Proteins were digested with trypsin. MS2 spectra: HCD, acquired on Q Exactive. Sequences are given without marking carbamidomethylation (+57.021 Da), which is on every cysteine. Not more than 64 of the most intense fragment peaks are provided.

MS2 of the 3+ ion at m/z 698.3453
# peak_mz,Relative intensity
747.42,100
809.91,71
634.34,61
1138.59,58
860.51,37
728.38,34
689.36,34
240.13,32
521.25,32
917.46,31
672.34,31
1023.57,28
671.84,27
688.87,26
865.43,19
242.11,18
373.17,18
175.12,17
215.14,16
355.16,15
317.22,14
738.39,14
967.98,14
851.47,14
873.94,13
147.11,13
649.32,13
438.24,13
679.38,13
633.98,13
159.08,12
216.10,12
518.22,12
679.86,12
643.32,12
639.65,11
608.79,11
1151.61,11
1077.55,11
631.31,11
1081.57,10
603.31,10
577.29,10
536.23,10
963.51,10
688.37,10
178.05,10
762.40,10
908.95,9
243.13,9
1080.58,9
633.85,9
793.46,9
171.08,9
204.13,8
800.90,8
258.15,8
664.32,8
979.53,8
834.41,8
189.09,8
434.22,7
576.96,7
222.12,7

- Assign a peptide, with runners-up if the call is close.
  ASTSQYLGAHNFHNFTLGK
Assignment confidence: 99%

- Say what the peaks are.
  147.11 y1; 204.13 y2; 317.22 y3; 679.38 y6; 963.51 y8; 1077.55 y9; 643.32 y11^2; 671.84 y12^2; 728.38 y13^2; 809.91 y14^2; 873.94 y15^2; 917.46 y16^2; 967.98 y17^2; 159.08 b2; 800.90 y14-18^2; 865.43 y15-17^2; 908.95 y16-17^2; 242.11 b3-18; 672.34 y12^2+i
Apparently also in the isolation window: EKDYIILSCVR (2+), giving 175.12 y1; 258.15 b2; 373.17 b3; 434.22 y3; 521.25 y4; 536.23 b4; 634.34 y5; 649.32 b5; 747.42 y6; 762.40 b6; 1023.57 y8; 1138.59 y9